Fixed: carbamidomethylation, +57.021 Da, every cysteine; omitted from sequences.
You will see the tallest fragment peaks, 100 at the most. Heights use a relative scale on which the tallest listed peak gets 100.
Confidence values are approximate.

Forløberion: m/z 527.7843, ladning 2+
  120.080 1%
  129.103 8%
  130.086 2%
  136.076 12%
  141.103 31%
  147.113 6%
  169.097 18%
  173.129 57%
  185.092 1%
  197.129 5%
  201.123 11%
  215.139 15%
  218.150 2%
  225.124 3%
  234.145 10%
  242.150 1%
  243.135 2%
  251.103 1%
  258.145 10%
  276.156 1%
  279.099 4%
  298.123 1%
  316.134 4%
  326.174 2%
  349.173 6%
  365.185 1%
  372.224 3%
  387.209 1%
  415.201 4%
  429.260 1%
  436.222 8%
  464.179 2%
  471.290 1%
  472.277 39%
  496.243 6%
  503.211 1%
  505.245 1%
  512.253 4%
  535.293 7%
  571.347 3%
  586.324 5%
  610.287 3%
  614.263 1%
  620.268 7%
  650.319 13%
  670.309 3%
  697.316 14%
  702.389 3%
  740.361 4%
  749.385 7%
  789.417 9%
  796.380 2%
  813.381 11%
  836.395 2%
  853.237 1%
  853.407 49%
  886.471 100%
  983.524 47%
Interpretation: APPSMVPVEK, probability 99%
Modifications: none; Elemental formula: C47H79N11O14S; Monoisotopic mass: 1053.5529 Da; Matched intensity: 51%; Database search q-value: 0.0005; Protein match: Uncharacterized protein LOC113495579 isoform X1 (LOC113495579, A0A7E5VPA2); Protein positions: 50-59; Taxon: Trichoplusia ni; Measured neutral mass: 1053.554 Da; Residues the ladder does not order: P7-V8
Fragment annotation: 147.113: y1, 276.156: y2, 472.277: y4, 571.347: y5, 702.389: y6, 789.417: y7, 886.471: y8, 983.524: y9, 169.097: b2, 129.103: y1-H2O, 130.086: y1-NH3, 258.145: y2-H2O, 141.103: a2, 185.092: PS internal, 197.129: VP internal, 298.123: PSM-H2O internal, 316.134: PSM internal, 326.174: PVE internal, 415.201: PSMV internal, 512.253: PPSMV internal

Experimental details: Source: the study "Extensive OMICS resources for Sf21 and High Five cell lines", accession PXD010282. Species listed for the study: Spodoptera frugiperda and Trichoplusia ni. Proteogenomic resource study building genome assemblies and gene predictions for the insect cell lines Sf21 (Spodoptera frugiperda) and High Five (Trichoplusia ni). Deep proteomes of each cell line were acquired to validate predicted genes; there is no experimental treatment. Sample details: strain: High Five; material: cells; extract: tryptic peptides, high pH reversed-phase prefractionated; method: MaxQuant Andromeda peak list, HCD FTMS. The protease used was trypsin. Processing: isotope clusters collapsed and converted to charge 1; other peaks left as measured.